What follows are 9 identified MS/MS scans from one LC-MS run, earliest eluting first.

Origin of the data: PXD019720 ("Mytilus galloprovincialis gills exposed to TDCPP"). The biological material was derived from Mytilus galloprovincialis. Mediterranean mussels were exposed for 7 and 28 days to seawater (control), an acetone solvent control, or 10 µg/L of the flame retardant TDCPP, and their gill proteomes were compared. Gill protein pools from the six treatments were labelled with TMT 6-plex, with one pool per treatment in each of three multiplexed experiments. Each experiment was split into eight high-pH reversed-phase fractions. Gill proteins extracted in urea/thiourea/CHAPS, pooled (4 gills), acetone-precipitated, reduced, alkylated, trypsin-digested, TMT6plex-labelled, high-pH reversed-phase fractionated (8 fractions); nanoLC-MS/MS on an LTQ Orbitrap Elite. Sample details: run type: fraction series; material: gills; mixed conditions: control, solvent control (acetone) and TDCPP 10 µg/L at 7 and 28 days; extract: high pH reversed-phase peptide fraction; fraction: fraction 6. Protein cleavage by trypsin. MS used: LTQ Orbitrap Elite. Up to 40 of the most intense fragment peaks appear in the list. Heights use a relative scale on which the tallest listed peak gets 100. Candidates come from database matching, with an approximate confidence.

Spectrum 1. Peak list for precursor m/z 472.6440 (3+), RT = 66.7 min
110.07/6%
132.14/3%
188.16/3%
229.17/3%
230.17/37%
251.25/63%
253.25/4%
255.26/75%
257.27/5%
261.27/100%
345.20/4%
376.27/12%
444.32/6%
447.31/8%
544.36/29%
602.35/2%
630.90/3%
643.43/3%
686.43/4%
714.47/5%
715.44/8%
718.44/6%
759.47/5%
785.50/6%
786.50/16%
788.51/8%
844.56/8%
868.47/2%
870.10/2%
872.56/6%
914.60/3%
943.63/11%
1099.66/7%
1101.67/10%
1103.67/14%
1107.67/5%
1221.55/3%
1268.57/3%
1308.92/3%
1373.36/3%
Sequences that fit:
1) (+229.16)-DK(+229.16)GIPAK(+229.16)	fairly confident
Formula: C56[13C]12H117N12[15N]3O16
Mass error: -1.0 ppm
Organism: Mytilus galloprovincialis
Assignments:
230.17  whole tag
345.20  b1
376.27  y1
447.31  y2
544.36  y3
714.47  y5
759.47  b3
844.56  a4
872.56  b4

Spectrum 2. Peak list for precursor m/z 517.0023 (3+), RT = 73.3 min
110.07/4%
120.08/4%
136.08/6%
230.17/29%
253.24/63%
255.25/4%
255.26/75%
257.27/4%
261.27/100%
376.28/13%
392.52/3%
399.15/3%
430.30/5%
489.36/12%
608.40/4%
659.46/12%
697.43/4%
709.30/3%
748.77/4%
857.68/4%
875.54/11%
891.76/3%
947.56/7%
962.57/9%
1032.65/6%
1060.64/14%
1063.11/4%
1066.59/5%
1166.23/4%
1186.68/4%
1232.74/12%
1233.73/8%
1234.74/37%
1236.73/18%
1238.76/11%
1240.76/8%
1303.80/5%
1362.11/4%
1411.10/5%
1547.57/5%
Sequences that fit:
1) (+229.16)-K(+229.16)SSEGILK(+229.16)	fairly confident
Formula: C61[13C]12H128N13[15N]3O19
Mass error: -0.3 ppm
Organism: Mytilus galloprovincialis
Assignments:
230.17  whole tag
376.28  y1
489.36  y2
659.46  y4
875.54  y6
947.56  b5
962.57  y7
1032.65  a6
1060.64  b6

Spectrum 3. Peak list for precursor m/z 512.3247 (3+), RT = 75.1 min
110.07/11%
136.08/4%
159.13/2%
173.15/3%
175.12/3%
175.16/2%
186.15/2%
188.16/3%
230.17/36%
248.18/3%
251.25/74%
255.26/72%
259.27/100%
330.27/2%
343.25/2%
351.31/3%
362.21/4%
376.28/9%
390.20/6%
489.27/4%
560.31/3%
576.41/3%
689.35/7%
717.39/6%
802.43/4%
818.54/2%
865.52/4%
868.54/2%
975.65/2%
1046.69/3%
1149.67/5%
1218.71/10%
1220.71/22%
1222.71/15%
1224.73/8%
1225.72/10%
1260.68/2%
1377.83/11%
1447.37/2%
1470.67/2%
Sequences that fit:
1) (+229.16)-C(+57.02)VAEIK(+229.16)K(+229.16)	fairly confident
Formula: C60[13C]12H126N13[15N]3O17S
Mass error: +0.1 ppm
Organism: Mytilus galloprovincialis
Assignments:
230.17  whole tag
362.21  a1
376.28  y1
390.20  b1
489.27  b2
560.31  b3
689.35  b4
802.43  b5
975.65  y4
1046.69  y5

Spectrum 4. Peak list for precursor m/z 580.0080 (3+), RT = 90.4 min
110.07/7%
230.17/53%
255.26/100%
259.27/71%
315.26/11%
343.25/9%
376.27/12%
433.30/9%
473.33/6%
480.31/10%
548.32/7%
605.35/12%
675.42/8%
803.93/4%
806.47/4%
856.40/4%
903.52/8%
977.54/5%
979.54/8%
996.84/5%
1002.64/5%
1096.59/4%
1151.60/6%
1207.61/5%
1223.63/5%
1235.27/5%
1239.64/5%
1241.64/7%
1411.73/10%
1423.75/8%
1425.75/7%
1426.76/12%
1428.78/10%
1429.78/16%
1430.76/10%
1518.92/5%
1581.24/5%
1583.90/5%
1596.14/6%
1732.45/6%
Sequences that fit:
1) (+229.16)-LHQVQPMGEIK(+229.16)	fairly confident
2) (+229.16)-IFDK(+229.16)NNDGK(+229.16)	doubtful
Formula: C72[13C]8H134N18[15N]2O20S
Mass error: +0.5 ppm
Organism: Mytilus galloprovincialis
Assignments under the best match:
110.07  imm H
230.17  whole tag
315.26  a1
343.25  b1
376.27  y1
480.31  b2
675.42  y4
806.47  y5
903.52  y6

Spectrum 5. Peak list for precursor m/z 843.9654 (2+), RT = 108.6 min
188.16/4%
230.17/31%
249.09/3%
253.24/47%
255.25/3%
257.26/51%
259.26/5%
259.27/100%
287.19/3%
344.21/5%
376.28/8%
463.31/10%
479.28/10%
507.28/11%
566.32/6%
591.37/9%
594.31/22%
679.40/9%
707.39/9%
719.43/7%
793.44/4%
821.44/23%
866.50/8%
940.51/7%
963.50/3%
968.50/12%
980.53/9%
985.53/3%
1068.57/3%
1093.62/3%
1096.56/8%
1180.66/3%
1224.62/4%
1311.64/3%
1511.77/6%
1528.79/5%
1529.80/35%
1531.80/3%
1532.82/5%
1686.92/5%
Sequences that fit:
1) (+229.16)-GGYSINFQQSK(+229.16)	confident
Formula: C70[13C]8H121N17[15N]2O22
Mass error: +1.2 ppm
Organism: Mytilus galloprovincialis
Assignments:
230.17  whole tag
287.19  b1
344.21  b2
376.28  y1
463.31  y2
479.28  a3
507.28  b3
566.32  a4
591.37  y3
594.31  b4
679.40  a5
707.39  b5
719.43  y4
793.44  a6
821.44  b6
866.50  y5
940.51  a7
963.50  y6-NH3
968.50  b7
980.53  y6
1068.57  a8
1093.62  y7
1096.56  b8
1180.66  y8
1224.62  b9
1686.92  p

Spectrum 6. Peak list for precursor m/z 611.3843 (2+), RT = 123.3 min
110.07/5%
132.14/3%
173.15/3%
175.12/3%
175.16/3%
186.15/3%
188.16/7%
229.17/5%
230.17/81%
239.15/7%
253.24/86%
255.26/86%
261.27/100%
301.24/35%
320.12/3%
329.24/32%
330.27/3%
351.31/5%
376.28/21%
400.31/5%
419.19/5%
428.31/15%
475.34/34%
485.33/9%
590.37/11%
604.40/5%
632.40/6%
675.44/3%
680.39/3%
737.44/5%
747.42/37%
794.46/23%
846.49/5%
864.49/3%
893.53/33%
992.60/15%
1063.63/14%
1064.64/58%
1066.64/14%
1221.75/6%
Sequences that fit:
1) (+229.16)-VVGFDVK(+229.16)	confident
Formula: C52[13C]8H98N10[15N]2O14
Mass error: +0.5 ppm
Organism: Mytilus galloprovincialis
Assignments:
230.17  whole tag
301.24  a1
320.12  int GFD
329.24  b1
376.28  y1
400.31  a2
419.19  int VGFD
428.31  b2
475.34  y2
485.33  b3
590.37  y3
604.40  a4
632.40  b4
737.44  y4
747.42  b5
794.46  y5
846.49  b6
893.53  y6
1221.75  p

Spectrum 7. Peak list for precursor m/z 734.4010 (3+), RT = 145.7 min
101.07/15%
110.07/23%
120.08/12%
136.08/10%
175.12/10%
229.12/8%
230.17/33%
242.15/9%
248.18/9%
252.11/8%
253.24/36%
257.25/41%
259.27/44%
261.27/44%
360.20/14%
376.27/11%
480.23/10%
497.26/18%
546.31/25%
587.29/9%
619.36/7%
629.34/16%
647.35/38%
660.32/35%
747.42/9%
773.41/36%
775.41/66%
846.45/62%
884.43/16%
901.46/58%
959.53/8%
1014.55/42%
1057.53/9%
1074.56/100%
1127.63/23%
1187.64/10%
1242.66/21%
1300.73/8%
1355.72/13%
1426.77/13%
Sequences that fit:
1) (+229.16)-SQTTQALDLLQLYHNAR	confident
Formula: C93[13C]4H158N27[15N]O30
Mass error: +0.4 ppm
Assignments:
101.07  imm Q
110.07  imm H
136.08  imm Y
175.12  y1
229.12  int LD
230.17  whole tag
242.15  int LQ
252.11  int HN
360.20  y3
480.23  y4-NH3
497.26  y4
546.31  b3
619.36  a4
629.34  b4-H2O
647.35  b4
660.32  y5
747.42  a5
773.41  y6
775.41  b5
846.45  b6
884.43  y7-NH3
901.46  y7
959.53  b7
1014.55  y8
1057.53  b8-NH3
1074.56  b8
1127.63  y9
1187.64  b9
1242.66  y10
1300.73  b10
1355.72  y11
1426.77  y12

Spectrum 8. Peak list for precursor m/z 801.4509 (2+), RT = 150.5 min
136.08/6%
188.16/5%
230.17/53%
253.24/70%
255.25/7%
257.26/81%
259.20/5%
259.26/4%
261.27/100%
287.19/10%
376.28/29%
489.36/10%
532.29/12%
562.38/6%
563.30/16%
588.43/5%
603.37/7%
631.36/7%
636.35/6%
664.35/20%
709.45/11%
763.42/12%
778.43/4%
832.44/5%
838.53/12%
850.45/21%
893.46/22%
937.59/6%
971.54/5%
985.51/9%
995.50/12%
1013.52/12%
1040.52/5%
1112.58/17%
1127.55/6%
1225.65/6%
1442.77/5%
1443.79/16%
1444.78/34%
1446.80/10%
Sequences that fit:
1) (+229.16)-GGTSVFDFSVK(+229.16)	confident
Formula: C68[13C]8H118N14[15N]2O21
Mass error: +0.4 ppm
Organism: Mytilus galloprovincialis
Assignments:
230.17  whole tag
259.20  a1
287.19  b1
376.28  y1
532.29  b4
562.38  y3
603.37  a5
631.36  b5
709.45  y4
778.43  b6
893.46  b7
971.54  y6
1040.52  b8
1127.55  b9

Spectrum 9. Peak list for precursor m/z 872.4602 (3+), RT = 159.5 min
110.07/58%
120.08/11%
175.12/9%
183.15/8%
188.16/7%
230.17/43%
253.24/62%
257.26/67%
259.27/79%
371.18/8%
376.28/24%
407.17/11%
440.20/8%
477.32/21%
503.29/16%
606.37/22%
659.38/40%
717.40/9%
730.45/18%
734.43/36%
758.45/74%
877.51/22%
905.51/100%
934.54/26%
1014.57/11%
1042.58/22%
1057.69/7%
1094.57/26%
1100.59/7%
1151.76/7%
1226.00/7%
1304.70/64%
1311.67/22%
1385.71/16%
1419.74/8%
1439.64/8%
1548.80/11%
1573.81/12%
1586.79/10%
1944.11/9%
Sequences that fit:
1) (+229.16)-LC(+57.02)VGVFHGPDPLC(+57.02)SIQETK(+229.16)	confident
Formula: C110[13C]8H189N27[15N]2O33S2
Mass error: -2.5 ppm
Organism: Mytilus galloprovincialis
Assignments:
110.07  imm H
120.08  imm F
230.17  whole tag
371.18  int PLC(+57.02)
376.28  y1
407.17  int HGPD
477.32  y2
503.29  b2
606.37  y3
659.38  b4
717.40  y4-NH3
730.45  a5
734.43  y4
758.45  b5
877.51  a6
905.51  b6
934.54  y6
1014.57  a7
1042.58  b7
1094.57  y7
1304.70  y9
1311.67  b10
1419.74  y10
1573.81  y12